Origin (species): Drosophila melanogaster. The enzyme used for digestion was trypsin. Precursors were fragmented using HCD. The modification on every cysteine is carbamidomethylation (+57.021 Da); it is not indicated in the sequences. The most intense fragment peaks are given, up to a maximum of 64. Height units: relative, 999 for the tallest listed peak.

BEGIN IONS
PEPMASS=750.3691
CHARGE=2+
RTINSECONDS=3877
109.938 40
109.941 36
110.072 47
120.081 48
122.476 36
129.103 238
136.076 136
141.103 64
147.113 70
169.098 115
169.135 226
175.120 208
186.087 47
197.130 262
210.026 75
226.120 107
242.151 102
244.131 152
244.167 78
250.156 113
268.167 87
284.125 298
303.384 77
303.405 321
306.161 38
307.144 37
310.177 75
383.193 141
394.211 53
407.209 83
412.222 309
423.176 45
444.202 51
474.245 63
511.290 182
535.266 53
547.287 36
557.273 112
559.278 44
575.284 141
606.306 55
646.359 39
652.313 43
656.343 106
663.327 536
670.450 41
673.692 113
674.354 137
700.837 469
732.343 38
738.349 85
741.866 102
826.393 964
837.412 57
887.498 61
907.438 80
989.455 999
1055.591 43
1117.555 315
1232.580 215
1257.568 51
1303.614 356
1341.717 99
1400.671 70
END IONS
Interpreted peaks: 175.120: y1 +R | 306.161: y2 +M | 407.209: y3 +T | 535.266: y4 +Q | 606.306: y5 +A | 663.327: y6 +G | 826.393: y7 +Y | 989.455: y8 +Y | 1117.555: y9 +K | 559.278: y9++ | 1232.580: y10 +D | 1303.614: y11 +A | 652.313: y11++ | 1400.671: y12 +P | 700.837: y12++ | 197.130: b2 +VP | 268.167: b3 +A | 383.193: b4 +D | 511.290: b5 +K | 674.354: b6 +Y | 837.412: b7 +Y | 250.156: b3-H2O | 656.343: b6-H2O | 169.135: a2 | 646.359: a6 | 741.866: prec-NH3++ | 141.103: int. PA-CO | 169.098: int. PA | 244.131: int. DK | 284.125: int. PAD | 412.222: int. PADK | 575.284: int. PADKY | 738.349: int. PADKYY | 136.076: imm Y
Candidate: VPADKYYGAQTMR
How sure: 90%
Other contenders: -
Theoretical neutral mass: 1498.7238 Da
Mass error: -0.1 ppm
Matched intensity: 76%
Backbone bonds with an ion: 12 of 12
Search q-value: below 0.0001
Organism: Drosophila melanogaster
Measured neutral mass: 1498.724 Da
Stretches of unproven order: none